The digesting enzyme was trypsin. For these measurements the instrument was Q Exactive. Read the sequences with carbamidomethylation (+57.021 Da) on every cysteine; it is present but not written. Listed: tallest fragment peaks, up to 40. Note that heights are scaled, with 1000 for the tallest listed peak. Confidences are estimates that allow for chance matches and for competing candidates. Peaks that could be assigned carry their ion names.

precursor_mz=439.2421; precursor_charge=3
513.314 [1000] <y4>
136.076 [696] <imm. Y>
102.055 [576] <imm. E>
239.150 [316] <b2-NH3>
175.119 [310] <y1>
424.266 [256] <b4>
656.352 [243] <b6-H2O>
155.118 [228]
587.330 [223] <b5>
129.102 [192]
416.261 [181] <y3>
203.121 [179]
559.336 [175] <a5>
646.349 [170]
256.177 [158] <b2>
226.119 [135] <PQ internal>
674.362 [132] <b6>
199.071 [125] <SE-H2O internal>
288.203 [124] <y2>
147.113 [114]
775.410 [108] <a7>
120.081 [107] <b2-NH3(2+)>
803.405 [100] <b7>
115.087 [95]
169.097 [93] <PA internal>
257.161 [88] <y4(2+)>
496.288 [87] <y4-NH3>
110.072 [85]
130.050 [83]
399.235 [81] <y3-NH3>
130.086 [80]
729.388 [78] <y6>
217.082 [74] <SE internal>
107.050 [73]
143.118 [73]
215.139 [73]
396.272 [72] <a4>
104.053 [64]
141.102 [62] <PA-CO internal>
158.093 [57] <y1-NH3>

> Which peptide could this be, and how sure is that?
1. VRPAYSEPQLR (prob. 99%)

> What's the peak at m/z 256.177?
m/z 256.177: b2, the first 2 residues (VR), charge 1+.

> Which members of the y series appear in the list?
y1, y2, y3, y4 and y6.

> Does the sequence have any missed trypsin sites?
There are none.